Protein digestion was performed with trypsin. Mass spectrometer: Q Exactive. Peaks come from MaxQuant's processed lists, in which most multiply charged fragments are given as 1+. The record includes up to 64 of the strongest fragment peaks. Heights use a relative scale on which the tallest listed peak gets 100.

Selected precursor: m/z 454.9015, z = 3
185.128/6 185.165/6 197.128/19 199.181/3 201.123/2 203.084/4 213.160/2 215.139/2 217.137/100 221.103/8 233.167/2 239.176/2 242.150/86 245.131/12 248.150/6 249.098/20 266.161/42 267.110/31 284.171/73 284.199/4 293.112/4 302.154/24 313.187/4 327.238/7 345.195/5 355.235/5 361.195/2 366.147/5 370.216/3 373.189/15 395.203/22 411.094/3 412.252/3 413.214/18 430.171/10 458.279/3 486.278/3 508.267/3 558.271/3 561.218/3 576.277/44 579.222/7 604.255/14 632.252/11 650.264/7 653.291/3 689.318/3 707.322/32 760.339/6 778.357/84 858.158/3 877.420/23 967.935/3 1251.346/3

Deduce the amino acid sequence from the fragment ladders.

The precursor ion at m/z 454.9015 carries charge 3+, so its neutral mass is 1361.683 Da.

We read the y series from the C-terminus, starting from water plus a proton (19.018):
y2 284.171: +265.153 = possibly H + K (order not shown)
y3 413.214: +129.043 = E
y4 576.277: +163.063 = Y
y5 707.322: +131.045 = M
y6 778.357: +71.035 = A
y7 877.420: +99.063 = V
Interval from the last y ion to the full peptide (MH+): 485.27 = an unresolved gap

Take a proton (1.007) as the start and read the b series from the N-terminus:
b2 245.131: +244.124 = possibly F + P, or L/I + M (order not shown)
b3 302.154: +57.023 = G
b4 373.189: +71.035 = A
b5 486.278: +113.089 = L/I

The steps fix {244.124}GALVAMYE{265.153}, where a mass stands for residues that they leave open. Each L may be isoleucine.

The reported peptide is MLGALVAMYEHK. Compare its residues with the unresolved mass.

244.124 = ML (calculated 244.125)
265.153 = HK (calculated 265.154)
Calculated mass 1361.684 Da; observed 1361.683 Da.

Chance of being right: 0.99
Marked peaks: int AL = 185.128, int LV-CO = 185.165, int AM = 203.084, int LV = 213.160, a2 = 217.137, int LGA = 242.150, b2 = 245.131, int EH-H2O = 249.098, y2-H2O = 266.161, int EH = 267.110, y2 = 284.171, int ALV = 284.199, int YE = 293.112, b3 = 302.154, a4 = 345.195, int LGAL = 355.235, int AMY = 366.147, b4 = 373.189, y3-H2O = 395.203, y3 = 413.214, int YEH = 430.171, a5 = 458.279, b5 = 486.278, y4-H2O = 558.271, y4 = 576.277, y5 = 707.322, y6-H2O = 760.339, y6 = 778.357, y7 = 877.420